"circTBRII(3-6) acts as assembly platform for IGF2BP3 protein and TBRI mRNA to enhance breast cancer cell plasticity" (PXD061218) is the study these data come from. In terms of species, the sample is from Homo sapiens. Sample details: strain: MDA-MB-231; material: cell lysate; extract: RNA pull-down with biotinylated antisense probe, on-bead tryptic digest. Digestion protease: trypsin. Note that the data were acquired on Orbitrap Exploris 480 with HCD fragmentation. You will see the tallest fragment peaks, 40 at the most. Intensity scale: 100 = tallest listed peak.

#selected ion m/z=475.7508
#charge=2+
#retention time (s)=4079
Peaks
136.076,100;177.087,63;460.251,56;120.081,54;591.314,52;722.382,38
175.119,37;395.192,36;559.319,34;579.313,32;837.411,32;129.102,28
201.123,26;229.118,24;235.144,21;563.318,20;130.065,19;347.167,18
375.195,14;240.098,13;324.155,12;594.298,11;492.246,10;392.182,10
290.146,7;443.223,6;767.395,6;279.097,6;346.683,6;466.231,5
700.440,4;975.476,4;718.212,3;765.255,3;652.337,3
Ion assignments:
| m/z | ion |
|---|---|
| 175.12 | y1 +R |
| 290.15 | y2 +D |
| 347.17 | y3 +G |
| 460.25 | y4 +L |
| 559.32 | y5 +V |
| 722.38 | y6 +Y |
| 837.41 | y7 +D |
| 229.12 | b2 +LD |
| 392.18 | b3 +Y |
| 443.22 | y4-NH3 |
| 201.12 | a2 |
| 279.10 | internal DY |
| 136.08 | Imm-Y |
Sequence: LDYVLGDR, probability 99%
Formula: C42H67N11O14
Intensity explained: 48%
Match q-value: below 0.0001
Residues whose order the peaks leave open: none